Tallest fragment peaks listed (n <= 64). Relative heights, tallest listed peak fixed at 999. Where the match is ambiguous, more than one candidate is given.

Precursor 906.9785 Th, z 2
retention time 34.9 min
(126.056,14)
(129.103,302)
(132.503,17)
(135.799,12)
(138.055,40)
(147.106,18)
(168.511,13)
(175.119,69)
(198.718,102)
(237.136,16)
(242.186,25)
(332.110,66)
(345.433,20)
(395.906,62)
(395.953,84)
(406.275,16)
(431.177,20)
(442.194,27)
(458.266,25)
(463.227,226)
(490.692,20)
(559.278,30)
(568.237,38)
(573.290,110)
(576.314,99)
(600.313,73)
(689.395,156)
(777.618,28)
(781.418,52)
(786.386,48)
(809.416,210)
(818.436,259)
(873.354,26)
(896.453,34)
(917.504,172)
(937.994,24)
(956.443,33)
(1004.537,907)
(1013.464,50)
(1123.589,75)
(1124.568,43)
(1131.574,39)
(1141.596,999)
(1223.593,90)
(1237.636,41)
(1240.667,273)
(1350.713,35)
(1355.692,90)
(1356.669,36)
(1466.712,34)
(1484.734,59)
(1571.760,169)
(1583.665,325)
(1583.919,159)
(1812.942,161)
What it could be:
1. LKSEDVHSVELIGGSSR | 99%
Mods: none
Theoretical neutral mass: 1811.9377 Da
Explained intensity: 73%
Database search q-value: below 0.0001
Neutral mass: 1811.942 Da
Fragment matches:
175.119 y1
237.136 int VH
242.186 b2
332.110 int SED
431.177 int SEDV
458.266 b4
463.227 y5
559.278 y6-NH3
573.290 b5
576.314 y6
689.395 y7
781.418 a7
786.386 y15(2+)
809.416 b7
818.436 y8
896.453 b8
917.504 y9
1004.537 y10
1123.589 y11-H2O
1124.568 b10
1141.596 y11
1237.636 b11
1240.667 y12
1350.713 b12
1355.692 y13
1466.712 y14-H2O
1484.734 y14
1571.760 y15
1812.942 precursor

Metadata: Sample origin: Schistosoma mansoni. Conditions of this sample: material: esophageal fragment; time: adult, 45 days after mouse infection. Protein digestion was performed with trypsin.